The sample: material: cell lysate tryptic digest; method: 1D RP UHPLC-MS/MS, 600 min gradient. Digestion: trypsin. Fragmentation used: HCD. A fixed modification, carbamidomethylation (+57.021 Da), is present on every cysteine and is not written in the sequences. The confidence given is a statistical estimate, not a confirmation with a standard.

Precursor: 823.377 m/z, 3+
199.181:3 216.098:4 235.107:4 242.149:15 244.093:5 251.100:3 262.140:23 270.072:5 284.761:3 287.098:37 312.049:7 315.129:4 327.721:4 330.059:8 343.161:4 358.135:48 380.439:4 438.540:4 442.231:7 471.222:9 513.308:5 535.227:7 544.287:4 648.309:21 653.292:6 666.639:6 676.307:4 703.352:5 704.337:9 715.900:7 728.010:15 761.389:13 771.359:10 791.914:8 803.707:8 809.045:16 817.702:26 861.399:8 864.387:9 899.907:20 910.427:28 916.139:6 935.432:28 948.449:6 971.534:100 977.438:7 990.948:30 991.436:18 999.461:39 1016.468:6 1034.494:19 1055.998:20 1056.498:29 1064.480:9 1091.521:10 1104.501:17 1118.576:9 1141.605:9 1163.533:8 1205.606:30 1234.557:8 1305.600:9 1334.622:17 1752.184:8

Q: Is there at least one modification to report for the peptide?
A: Yes - carbamylation on the N-terminus.

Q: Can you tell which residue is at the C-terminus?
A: The residue is lysine (K).

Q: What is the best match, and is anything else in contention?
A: [Carbamyl]-NEAIQAAHDAVAQEGQCRVDDK
Estimated confidence: very strong

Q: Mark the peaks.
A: 262.140 y2, 977.438 y8, 1305.600 y11, 653.292 y11++, 864.387 y15++, 899.907 y16++, 935.432 y17++, 999.461 y18++, 1055.998 y19++, 704.337 y19+++, 1091.521 y20++, 728.010 y20+++, 287.098 b2, 358.135 b3, 471.222 b4, 1064.480 b10, 1163.533 b11, 1234.557 b12, 990.948 y18-NH3++, 270.072 b2-NH3, 861.399 b8-NH3, 817.702 prec-NH3+++, 242.149 internal IQ, 315.129 internal QEG, 442.231 internal EAIQ, 1056.498 y19++ isotope